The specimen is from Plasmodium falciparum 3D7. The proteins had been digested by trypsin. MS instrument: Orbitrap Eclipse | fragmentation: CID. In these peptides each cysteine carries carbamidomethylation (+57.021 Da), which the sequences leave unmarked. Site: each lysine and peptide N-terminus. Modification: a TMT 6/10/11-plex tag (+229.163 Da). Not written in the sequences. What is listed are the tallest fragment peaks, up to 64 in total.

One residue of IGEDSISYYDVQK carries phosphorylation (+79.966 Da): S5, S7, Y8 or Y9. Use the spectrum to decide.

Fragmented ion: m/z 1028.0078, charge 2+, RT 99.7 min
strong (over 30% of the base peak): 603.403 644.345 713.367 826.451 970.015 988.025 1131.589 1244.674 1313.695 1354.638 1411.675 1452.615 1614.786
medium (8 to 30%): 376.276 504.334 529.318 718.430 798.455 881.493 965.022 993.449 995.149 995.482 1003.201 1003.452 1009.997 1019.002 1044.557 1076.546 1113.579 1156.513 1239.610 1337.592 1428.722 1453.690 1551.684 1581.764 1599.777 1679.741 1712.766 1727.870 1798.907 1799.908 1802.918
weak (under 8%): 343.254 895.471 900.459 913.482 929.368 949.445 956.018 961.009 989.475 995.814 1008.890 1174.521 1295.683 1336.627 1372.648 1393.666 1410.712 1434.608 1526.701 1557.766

So it is S5: IGEDS[Phospho]ISYYDVQK. A fit to y(7) at 1131.589 and y(8) at 1244.674 is obtained with S5 and not with S7. On the basis of y(6) at 1044.557, y(7) at 1131.589 and y(8) at 1244.674, the site that fits is S5, not Y8. y(5) at 881.493, y(7) at 1131.589 and y(8) at 1244.674 can be explained by S5 but not by Y9.

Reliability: 99%
Assignments: 343.254 b(1), 376.276 y(1), 504.334 y(2), 529.318 b(3), 603.403 y(3), 644.345 b(4), 713.367 b(5)-H3PO4, 718.430 y(4), 826.451 b(6)-H3PO4, 881.493 y(5), 913.482 b(7)-H3PO4, 993.449 b(7)-H2O, 1019.002 precursor-H2O(2+), 1044.557 y(6), 1076.546 b(8)-H3PO4, 1113.579 y(7)-H2O, 1131.589 y(7), 1156.513 b(8)-H2O, 1174.521 b(8), 1239.610 b(9)-H3PO4, 1244.674 y(8), 1313.695 y(9)-H3PO4, 1337.592 b(9), 1354.638 b(10)-H3PO4, 1393.666 y(9)-H2O, 1411.675 y(9), 1428.722 y(10)-H3PO4, 1434.608 b(10)-H2O, 1452.615 b(10), 1526.701 y(10), 1551.684 b(11), 1557.766 y(11)-H3PO4, 1581.764 b(12)-H3PO4, 1614.786 y(12)-H3PO4, 1679.741 b(12), 1712.766 y(12)